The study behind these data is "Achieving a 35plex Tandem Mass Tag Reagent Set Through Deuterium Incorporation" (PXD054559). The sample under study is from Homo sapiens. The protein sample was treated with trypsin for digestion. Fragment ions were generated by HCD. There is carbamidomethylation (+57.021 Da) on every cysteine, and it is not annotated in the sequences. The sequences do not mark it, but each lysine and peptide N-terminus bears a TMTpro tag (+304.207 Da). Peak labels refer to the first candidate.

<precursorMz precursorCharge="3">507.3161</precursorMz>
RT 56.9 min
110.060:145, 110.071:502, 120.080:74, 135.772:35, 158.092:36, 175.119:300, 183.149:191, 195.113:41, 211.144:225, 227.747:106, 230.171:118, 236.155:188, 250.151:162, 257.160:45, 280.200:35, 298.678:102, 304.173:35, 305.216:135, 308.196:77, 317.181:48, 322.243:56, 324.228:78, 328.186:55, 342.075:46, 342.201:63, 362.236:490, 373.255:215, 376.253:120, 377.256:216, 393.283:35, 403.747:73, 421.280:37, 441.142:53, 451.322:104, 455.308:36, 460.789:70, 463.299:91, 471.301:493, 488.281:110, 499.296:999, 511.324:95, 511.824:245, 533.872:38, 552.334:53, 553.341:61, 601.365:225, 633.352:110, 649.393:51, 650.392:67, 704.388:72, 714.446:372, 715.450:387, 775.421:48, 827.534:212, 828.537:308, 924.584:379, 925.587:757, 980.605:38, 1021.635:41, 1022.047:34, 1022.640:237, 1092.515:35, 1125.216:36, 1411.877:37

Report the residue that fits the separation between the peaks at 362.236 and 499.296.
The separation is 137.060, consistent with histidine (H) at residue mass 137.059.

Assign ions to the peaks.
175.12 is y1, 373.26 is y3, 488.28 is y4, 601.37 is y5, 714.45 is y6, 827.53 is y7, 924.58 is y8, 1021.64 is y9, 511.32 is y9²⁺, 362.24 is b1, 499.30 is b2, 250.15 is b2²⁺, 298.68 is b3²⁺, 403.75 is b5²⁺, 158.09 is y1-NH3, 257.16 is y2-NH3, 471.30 is a2, 183.15 is internal PL-CO, 195.11 is internal PP, 211.14 is internal PL, 308.20 is internal PPL, 324.23 is internal PLL, 328.19 is internal LDV, 342.20 is internal LLD, 421.28 is internal PPLL, 552.33 is internal PLLLD, 649.39 is internal PPLLLD, 110.07 is immonium H, 305.22 is cleaved tag

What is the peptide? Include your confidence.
{"GHPPLLLDVVR": 0.99}

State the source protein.
Peroxisomal membrane protein 11B (PEX11B, O96011), residues 203 to 213.

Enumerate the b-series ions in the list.
b1, b2, b3 and b5.

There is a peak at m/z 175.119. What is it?
The ion y1 gives the peak at m/z 175.119; it corresponds to the last residue (R), charge 1+.

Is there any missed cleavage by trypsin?
There are none.